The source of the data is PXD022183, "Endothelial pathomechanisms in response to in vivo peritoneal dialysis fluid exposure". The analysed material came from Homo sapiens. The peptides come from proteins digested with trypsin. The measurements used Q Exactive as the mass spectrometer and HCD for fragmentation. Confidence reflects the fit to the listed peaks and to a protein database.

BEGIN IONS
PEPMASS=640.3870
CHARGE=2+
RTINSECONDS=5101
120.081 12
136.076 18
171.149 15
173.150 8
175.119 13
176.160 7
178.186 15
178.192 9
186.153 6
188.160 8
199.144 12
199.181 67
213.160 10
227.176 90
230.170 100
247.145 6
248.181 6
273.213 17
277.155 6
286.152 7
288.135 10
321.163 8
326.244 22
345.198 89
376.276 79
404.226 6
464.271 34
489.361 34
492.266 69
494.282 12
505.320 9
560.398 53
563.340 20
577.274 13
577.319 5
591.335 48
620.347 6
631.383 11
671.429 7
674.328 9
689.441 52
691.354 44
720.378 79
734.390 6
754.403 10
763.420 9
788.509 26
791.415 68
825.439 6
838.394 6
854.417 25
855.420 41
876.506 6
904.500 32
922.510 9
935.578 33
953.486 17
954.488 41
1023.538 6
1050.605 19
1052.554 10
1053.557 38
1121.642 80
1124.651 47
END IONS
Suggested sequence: [+229.1629]-DFVEALK[+229.1629] [very strong, 99%]
Molecular formula: C54[13C]8H100N10[15N]2O16 | Backbone bonds with an ion: 6 of 6 | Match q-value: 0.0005 | Protein: Probable D-lactate dehydrogenase, mitochondrial (LDHD, Q86WU2) | Organism: Homo sapiens
What each peak is: 376.276 = y1 +K[+229.1629], 489.361 = y2 +L, 560.398 = y3 +A, 689.441 = y4 +E, 788.509 = y5 +V, 935.578 = y6 +F, 345.198 = b1 +[+229.1629]-D, 492.266 = b2 +F, 591.335 = b3 +V, 720.378 = b4 +E, 791.415 = b5 +A, 904.500 = b6 +L, 671.429 = y4-H2O, 464.271 = a2, 563.340 = a3, 763.420 = a5, 876.506 = a6, 631.383 = prec-H2O++, 247.145 = internal-FV, 120.081 = imm. F, 230.170 = tag ion
Likely interfering peptide: [+229.1629]-TYM[+15.9949]LAFDVNDEK[+229.1629] [z=3] - 494.282 = b2, 505.320 = y2, 620.347 = y3, 734.390 = y4, 754.403 = b4, 825.439 = b5